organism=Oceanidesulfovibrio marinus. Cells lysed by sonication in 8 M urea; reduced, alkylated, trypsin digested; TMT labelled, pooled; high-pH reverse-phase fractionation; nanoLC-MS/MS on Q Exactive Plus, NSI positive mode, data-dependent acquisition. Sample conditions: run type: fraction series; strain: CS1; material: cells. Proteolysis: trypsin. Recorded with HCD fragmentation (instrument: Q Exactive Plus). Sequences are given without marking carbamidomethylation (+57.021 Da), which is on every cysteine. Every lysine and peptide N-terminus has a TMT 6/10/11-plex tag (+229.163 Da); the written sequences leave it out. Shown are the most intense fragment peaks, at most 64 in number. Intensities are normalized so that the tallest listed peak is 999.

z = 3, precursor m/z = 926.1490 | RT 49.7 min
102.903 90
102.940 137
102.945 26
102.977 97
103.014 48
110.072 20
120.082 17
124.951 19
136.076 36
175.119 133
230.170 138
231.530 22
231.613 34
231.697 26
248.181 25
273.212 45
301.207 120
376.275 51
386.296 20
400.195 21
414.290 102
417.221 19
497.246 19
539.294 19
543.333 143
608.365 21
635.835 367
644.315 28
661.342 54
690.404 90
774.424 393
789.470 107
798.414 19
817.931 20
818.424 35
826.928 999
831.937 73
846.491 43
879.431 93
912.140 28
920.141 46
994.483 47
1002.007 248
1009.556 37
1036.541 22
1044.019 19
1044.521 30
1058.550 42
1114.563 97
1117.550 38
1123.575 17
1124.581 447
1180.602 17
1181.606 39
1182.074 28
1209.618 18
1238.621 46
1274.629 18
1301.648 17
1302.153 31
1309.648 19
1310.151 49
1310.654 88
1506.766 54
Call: ALEFVGYDGPLDRPAGDLPFGGQR (99%)
Modified residues: only the fixed ones
Theoretical neutral mass: 2775.4183 Da
Error: +2.5 ppm
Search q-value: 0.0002
From protein: ABC transporter ATP-binding protein (livG, A0A6P1ZK91)
Location: 137-160
Organism: Oceanidesulfovibrio marinus
Measured neutral mass: 2775.425 Da
Order not fixed by the main ion series: P10-D12, P14-D17, P19-F20, G21-Q23
Marked peaks:
102.903 90 ?
102.940 137 ?
102.945 26 ?
102.977 97 ?
103.014 48 ?
110.072 20 ?
120.082 17 imm F
124.951 19 ?
136.076 36 imm Y
175.119 133 y1+
230.170 138 whole tag
231.530 22 ?
231.613 34 ?
231.697 26 ?
248.181 25 ?
273.212 45 a1+
301.207 120 b1+
376.275 51 ?
386.296 20 a2+
400.195 21 y4-NH3+
414.290 102 b2+
417.221 19 y4+
497.246 19 ?
539.294 19 ?
543.333 143 b3+
608.365 21 ?
635.835 367 y12++
644.315 28 y6-NH3+
661.342 54 y6+
690.404 90 b4+
774.424 393 y7+
789.470 107 b5+
798.414 19 y15++
817.931 20 y16-H2O++
818.424 35 ?
826.928 999 y16++
831.937 73 b13++
846.491 43 b6+
879.431 93 ?
912.140 28 ?
920.141 46 p-H2O+++
994.483 47 y19++
1002.007 248 b17++
1009.556 37 b7+
1036.541 22 ?
1044.019 19 y20++
1044.521 30 y20++ iso1
1058.550 42 b18++
1114.563 97 y11+
1117.550 38 y21++
1123.575 17 ?
1124.581 447 b8+
1180.602 17 b20++
1181.606 39 b9+
1182.074 28 y22++
1209.618 18 ?
1238.621 46 y23++
1274.629 18 ?
1301.648 17 b23++
1302.153 31 b23++ iso1
1309.648 19 ?
1310.151 49 ?
1310.654 88 ?
1506.766 54 b12+